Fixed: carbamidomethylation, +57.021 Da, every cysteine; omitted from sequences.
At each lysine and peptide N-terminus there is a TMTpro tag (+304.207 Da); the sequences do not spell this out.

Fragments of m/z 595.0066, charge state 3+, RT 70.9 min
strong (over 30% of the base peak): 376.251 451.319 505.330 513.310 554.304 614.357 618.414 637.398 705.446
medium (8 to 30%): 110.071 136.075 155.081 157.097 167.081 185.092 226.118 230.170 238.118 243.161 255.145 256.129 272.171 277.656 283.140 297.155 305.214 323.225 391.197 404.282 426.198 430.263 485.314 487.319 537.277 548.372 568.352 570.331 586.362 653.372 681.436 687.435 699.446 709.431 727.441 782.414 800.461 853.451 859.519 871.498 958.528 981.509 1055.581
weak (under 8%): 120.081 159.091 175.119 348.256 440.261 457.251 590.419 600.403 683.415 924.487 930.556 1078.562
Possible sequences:
#1 VTISPGAAEVPGQPR: confident, 99%
Formula: C72[13C]7H132N20[15N]2O24
Theoretical neutral mass: 1781.9960 Da
Error: +1.1 ppm
Explained intensity: 43%
Bond coverage: 13 of 14
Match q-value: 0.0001
Protein: Aggrecan core protein (Acan, Q61282)
Location: 468-482
Precursor neutral mass: 1781.998 Da
Peak annotations: 175.119 is y1; 226.118 is internal-PGA; 255.145 is y2-NH3; 272.171 is y2; 277.656 is y5^2; 283.140 is internal-PGQ; 297.155 is internal-PGAA; 305.214 is whole tag; 404.282 is b1; 426.198 is internal-PGAAE; 457.251 is y4; 487.319 is b2-H2O; 505.330 is b2; 537.277 is y5-NH3; 554.304 is y5; 590.419 is a3; 600.403 is b3-H2O; 618.414 is b3; 653.372 is y6; 687.435 is b4-H2O; 705.446 is b4; 782.414 is y7; 853.451 is y8; 859.519 is b6; 924.487 is y9; 930.556 is b7; 981.509 is y10; 1078.562 is y11

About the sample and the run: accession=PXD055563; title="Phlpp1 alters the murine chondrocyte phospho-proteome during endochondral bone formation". In terms of species, the sample is from Mus musculus. Recorded for this sample: material: chondrocytes; extract: total protein (unenriched); fraction: 04. Digestion: trypsin. Run on Orbitrap Fusion Lumos.